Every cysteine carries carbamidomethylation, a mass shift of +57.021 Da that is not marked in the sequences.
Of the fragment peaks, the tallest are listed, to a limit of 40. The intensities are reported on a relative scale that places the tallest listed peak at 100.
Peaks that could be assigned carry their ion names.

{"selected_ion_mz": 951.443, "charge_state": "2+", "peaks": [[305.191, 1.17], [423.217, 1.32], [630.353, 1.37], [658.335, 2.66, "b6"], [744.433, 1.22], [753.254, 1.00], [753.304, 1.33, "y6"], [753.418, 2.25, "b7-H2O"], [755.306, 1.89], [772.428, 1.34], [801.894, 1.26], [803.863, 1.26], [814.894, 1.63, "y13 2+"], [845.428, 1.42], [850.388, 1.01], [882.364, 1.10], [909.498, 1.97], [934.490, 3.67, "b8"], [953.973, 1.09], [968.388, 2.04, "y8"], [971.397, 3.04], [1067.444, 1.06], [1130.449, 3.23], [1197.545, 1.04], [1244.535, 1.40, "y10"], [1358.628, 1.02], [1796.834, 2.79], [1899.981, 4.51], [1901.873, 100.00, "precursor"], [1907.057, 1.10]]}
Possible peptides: {"TGDGK(+86.04)ILYSQCGDVM(+15.99)R": "35%", "anything else": "65%"}
Neutral mass: 1900.871 Da

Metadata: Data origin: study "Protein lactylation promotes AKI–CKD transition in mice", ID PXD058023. The sample analysed here came from Mus musculus. Experimental condition: material: kidney. Protein digestion was performed with trypsin. Instrument = timsTOF Pro. Where isotope peaks gave a fragment's charge, it was converted to its singly charged m/z.